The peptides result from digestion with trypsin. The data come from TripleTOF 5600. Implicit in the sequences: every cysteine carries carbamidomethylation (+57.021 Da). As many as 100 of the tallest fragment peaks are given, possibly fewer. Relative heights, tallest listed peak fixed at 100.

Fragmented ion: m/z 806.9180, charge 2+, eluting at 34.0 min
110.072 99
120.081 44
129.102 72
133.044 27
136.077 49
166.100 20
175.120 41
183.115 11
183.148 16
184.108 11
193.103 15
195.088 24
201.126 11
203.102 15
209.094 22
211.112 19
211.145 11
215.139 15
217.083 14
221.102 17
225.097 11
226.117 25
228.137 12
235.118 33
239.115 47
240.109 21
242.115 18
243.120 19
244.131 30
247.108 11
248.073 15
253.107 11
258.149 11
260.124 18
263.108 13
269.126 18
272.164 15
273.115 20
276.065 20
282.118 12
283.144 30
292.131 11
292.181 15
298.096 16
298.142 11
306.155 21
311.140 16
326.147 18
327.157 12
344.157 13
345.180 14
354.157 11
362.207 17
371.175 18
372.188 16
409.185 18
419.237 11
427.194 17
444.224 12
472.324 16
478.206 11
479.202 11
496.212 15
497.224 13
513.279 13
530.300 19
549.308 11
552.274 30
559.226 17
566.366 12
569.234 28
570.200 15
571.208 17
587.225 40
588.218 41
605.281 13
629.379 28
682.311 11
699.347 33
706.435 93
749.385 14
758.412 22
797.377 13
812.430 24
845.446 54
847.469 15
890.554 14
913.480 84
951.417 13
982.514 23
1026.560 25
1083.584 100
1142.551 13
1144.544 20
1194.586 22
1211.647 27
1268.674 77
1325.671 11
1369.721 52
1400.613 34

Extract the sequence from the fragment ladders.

A neutral mass of 1611.821 Da follows from the precursor at m/z 806.9180 with charge 2+.

Reading the y ions from the C-terminus, with water plus a proton (19.018) as the start:
y1 175.120: +156.102 = R
y 552.274: +377.154 = a gap that this step does not resolve
y 699.347: +147.073 = F
y 812.430: +113.083 = L/I
y 913.480: +101.050 = T
y 1026.560: +113.080 = L/I
y 1083.584: +57.024 = G
y 1211.647: +128.063 = Q
y 1268.674: +57.027 = G
y 1369.721: +101.047 = T
MH+ minus the last y ion: 243.11 = maybe D + K, or G + W; order not shown

Beginning at a proton (1.007), read the b ions from the N-terminus:
b2 244.131: +243.124 = maybe D + K, or R + S; order not shown
b3 345.180: +101.049 = T

Result: {243.124}TGQGLTLF{377.154}R, incomplete where a mass is shown. Any L could be I.

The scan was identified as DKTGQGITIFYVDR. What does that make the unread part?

243.124 = DK (calculated 243.122)
377.154 = YVD (calculated 377.159)
Total: 1611.826 Da calculated, 1611.821 Da from the precursor.

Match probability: 0.99
Peaks accounted for: {"y1": 175.120, "y4": 552.274, "y5": 699.347, "y6": 812.430, "y7": 913.480, "y8": 1026.560, "y9": 1083.584, "y10": 1211.647, "y11": 1268.674, "y12": 1369.721, "b2": 244.131, "b3": 345.180, "y2-NH3": 273.115, "y3-NH3": 372.188, "y5-NH3": 682.311, "b2-H2O": 226.117, "int(GIT)": 272.164, "int(TGQG)": 344.157, "int(TIF)": 362.207, "immonium F": 120.081, "immonium Y": 136.077}
Probable second peptide in the scan: HTSTCPLCDFCSLKLEQCHSEVNLQR (4+), giving b2 239.115, b3 326.147, b4 427.194, b5 587.225, y5 629.379, y7 845.446, y8 982.514